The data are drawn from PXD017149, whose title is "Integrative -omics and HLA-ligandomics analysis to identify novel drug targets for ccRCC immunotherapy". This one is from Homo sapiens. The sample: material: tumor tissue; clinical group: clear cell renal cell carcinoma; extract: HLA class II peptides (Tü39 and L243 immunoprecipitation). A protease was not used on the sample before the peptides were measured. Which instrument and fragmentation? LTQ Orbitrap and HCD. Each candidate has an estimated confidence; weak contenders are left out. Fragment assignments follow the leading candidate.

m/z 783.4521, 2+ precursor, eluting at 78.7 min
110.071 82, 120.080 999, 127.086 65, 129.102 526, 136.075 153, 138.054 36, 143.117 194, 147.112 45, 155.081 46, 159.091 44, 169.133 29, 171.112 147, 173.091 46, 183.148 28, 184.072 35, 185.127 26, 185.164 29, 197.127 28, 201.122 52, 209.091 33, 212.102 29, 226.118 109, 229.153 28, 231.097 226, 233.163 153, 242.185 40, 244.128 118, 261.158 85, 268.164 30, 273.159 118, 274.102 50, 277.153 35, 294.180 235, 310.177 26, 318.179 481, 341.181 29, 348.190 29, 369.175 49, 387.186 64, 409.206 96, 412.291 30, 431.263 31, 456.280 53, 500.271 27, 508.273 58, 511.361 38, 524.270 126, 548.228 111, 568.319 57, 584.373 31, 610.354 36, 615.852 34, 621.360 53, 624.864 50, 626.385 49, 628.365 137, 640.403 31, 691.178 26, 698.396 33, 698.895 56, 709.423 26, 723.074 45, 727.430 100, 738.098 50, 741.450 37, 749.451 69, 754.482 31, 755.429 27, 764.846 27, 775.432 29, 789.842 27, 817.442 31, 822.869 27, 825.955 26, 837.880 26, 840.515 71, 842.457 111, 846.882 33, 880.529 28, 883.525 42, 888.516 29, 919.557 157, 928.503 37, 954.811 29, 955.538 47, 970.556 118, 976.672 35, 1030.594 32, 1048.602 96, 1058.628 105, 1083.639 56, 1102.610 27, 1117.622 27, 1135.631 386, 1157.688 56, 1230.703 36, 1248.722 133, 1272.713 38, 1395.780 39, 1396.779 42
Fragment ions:
294.180 → y2
409.206 → y3
508.273 → y4
621.360 → y5
749.451 → y6
919.557 → y8
1048.602 → y9
1135.631 → y10
568.319 → y10²⁺
1248.722 → y11
624.864 → y11²⁺
1395.780 → y12
698.396 → y12²⁺
171.112 → b2
318.179 → b3
431.263 → b4
817.442 → b8
1058.628 → b10
1157.688 → b11
1272.713 → b12
277.153 → y2-NH3
1030.594 → y9-H2O
1117.622 → y10-H2O
1230.703 → y11-H2O
615.852 → y11-H2O²⁺
928.503 → b9-NH3
143.117 → a2
201.122 → int(LS)
233.163 → int(LF-CO)
242.185 → int(LK)
244.128 → int(DK)
261.158 → int(LF)
274.102 → int(SEG)
348.190 → int(FLS)
387.186 → int(LSEG)
412.291 → int(GLKL)
456.280 → int(KLVD)
120.080 → Imm-F
698.895 → y12²⁺ iso1
1396.779 → y12 iso1
Putative peptide: GLFLSEGLKLVDKF (0.99)
Modifications: none; Precursor error: +2.0 ppm; Share of listed intensity explained: 56%; Cleavages seen: 10 of 13; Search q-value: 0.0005; Protein: Alpha-1-antitrypsin (SERPINA1, P01009); Location: 141-154